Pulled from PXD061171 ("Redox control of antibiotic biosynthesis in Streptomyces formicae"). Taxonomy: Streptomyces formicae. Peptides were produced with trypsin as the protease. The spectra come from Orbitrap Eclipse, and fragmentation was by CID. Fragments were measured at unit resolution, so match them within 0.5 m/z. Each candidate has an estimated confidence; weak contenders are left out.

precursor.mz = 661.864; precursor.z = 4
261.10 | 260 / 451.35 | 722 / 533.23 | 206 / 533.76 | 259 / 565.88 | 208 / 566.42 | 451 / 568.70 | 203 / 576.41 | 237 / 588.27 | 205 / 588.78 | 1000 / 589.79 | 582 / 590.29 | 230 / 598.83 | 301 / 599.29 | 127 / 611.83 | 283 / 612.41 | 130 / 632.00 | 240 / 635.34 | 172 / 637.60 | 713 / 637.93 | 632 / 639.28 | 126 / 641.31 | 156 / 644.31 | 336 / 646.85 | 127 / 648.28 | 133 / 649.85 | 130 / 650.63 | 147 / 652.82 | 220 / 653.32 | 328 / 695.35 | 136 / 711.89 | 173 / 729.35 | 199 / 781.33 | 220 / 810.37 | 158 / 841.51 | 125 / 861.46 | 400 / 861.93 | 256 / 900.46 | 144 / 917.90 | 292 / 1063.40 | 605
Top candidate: [+304.2071]-QYVADTTLILNNALDEDK[+304.2071]
Estimated probability: 0.90
Modified residues: a TMTpro tag on the N-terminus and a TMTpro tag on K18 | Elemental formula: C104[13C]14H192N24[15N]4O39 | Monoisotopic mass: 2643.4253 Da | Matched intensity: 24% | Backbone bonds with an ion: 6 of 17 | Protein: Adenylosuccinate synthetase (purA, A0A291QCP7) | Position in protein: 198-215 | Protein's organism: Streptomyces formicae
Peak annotations: 451.35 = y1, 566.42 = y2, 611.83 = y8 2+, 695.35 = y3 or b3, 711.89 = b10 2+, 781.33 = y11 2+, 810.37 = y4, 861.46 = b13 2+, 917.90 = b14 2+